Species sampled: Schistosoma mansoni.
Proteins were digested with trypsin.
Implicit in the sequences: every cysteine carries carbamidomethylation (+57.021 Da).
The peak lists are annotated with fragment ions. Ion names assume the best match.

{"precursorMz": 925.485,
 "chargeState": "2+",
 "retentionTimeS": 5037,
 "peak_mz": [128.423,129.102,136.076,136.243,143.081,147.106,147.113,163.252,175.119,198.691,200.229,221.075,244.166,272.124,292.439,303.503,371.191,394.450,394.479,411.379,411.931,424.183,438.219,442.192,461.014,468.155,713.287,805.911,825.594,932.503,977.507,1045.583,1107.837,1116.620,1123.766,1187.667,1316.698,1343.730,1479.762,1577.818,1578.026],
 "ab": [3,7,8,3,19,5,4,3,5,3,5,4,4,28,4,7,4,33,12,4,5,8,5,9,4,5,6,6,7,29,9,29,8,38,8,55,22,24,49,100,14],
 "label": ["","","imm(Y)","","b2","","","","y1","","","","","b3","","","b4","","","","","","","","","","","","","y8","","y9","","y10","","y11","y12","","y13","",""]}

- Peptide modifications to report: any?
  No, none.

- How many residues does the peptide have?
  A total of 17 residues.

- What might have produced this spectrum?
  1. AAEVYEAAIDEVTSILR (0.99)

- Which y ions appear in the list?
  y1, y8, y9, y10, y11, y12 and y13.

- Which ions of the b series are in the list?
  b2, b3 and b4.

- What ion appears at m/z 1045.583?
  The identity of the m/z 1045.583 peak is y9: the last 9 residues (IDEVTSILR), charge 1+.